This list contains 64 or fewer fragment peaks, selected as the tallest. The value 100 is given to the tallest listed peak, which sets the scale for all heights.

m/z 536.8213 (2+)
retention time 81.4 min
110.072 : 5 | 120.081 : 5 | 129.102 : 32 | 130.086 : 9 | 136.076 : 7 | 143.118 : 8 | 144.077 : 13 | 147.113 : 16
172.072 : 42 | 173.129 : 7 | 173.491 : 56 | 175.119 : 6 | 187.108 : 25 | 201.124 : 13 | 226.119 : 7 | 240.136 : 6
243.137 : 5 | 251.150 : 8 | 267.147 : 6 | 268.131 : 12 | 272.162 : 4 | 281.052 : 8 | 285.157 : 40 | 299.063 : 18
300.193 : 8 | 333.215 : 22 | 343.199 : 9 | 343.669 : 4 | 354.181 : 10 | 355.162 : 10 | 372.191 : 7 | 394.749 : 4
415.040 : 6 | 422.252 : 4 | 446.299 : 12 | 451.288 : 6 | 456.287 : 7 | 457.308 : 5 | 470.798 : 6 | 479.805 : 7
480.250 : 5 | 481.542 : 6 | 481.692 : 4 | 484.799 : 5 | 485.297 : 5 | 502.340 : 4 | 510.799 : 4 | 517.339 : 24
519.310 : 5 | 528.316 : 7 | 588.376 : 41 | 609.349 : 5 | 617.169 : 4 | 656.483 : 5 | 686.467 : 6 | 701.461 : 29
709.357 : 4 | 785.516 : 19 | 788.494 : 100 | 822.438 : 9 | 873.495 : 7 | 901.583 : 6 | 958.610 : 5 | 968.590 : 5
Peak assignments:
147.113: y1 +K
333.215: y2 +K[+58.0055]
446.299: y3 +L
517.339: y4 +A
588.376: y5 +A
701.461: y6 +L
788.494: y7 +S
394.749: y7^2+
901.583: y8 +L
451.288: y8^2+
958.610: y9 +G
479.805: y9^2+
172.072: b2 +NG
285.157: b3 +L
372.191: b4 +S
129.102: y1-H2O
130.086: y1-NH3
470.798: y9-H2O^2+
267.147: b3-H2O
268.131: b3-NH3
354.181: b4-H2O
355.162: b4-NH3
609.349: b7-H2O
144.077: a2
528.316: precursor-NH3^2+
173.129: internal LS-CO
201.124: internal LS
272.162: internal SLA
300.193: internal LK[+58.0055]
343.199: internal SLAA
Hits: {"NGLSLAALK[+58.0055]K": "75%"}
Neutral mass: 1071.628 Da

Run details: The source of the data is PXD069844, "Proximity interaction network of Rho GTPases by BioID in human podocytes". The sample originates from Homo sapiens. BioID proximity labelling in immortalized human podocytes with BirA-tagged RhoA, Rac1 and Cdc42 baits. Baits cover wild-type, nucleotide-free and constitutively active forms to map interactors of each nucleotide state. Recorded for this sample: material: immortalized podocytes, streptavidin pulldown; treatment: BioID bait Rac1; genotype: wild type. Protein digestion was performed with trypsin. Data acquired on Orbitrap Fusion.